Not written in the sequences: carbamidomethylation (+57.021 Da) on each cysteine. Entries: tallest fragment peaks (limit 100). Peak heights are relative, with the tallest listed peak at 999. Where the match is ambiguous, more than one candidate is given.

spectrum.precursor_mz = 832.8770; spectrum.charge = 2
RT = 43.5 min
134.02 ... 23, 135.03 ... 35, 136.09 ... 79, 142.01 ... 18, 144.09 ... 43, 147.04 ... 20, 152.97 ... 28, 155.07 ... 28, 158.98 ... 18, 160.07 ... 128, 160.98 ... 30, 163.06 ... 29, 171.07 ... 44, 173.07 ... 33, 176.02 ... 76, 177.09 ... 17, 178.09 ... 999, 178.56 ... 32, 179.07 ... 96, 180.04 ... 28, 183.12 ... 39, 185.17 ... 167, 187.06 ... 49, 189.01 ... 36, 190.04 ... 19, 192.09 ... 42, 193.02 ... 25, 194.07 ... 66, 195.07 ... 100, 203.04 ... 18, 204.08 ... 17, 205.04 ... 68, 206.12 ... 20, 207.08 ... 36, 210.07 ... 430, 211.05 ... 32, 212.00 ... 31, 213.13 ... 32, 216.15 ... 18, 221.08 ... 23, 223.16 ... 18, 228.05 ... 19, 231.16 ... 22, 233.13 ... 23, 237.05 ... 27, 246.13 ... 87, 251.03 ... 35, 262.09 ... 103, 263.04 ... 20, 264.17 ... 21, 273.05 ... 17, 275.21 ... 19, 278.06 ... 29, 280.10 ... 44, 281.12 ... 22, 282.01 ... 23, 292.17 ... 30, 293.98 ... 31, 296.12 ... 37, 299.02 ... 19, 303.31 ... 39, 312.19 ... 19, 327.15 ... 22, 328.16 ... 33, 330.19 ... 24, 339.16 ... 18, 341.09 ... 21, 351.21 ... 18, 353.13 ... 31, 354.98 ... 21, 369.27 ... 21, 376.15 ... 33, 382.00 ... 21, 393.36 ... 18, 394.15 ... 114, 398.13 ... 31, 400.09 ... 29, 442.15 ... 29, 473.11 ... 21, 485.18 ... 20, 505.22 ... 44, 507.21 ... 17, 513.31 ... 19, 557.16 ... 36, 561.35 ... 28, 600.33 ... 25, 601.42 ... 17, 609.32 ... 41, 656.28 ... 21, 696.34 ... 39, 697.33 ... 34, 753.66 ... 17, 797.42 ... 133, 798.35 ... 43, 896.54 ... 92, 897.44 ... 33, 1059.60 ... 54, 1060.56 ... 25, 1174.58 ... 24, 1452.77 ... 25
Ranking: {"LVDDYYVTSSQCSK": 0.98}
Elemental formula: C71H109N17O27S
Calculated mass: 1663.7400 Da
Bonds covered: 9 of 13
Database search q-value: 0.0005
Labelled peaks:
185.17	a2
797.42	y7
394.15	y3
195.07	b2-H2O
896.54	y8
136.09	immonium Y
1059.60	y9
505.22	y4-NH3
798.35	y7 isotope
609.32	y5
696.34	y6
897.44	y8 isotope
376.15	y3-H2O
328.16	b3
213.13	b2
1452.77	y12
1060.56	y9 isotope
147.04	y1

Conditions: Proteins were digested with trypsin. Ion dissociation was performed by HCD. Expect fragment mass errors of up to 0.5 m/z.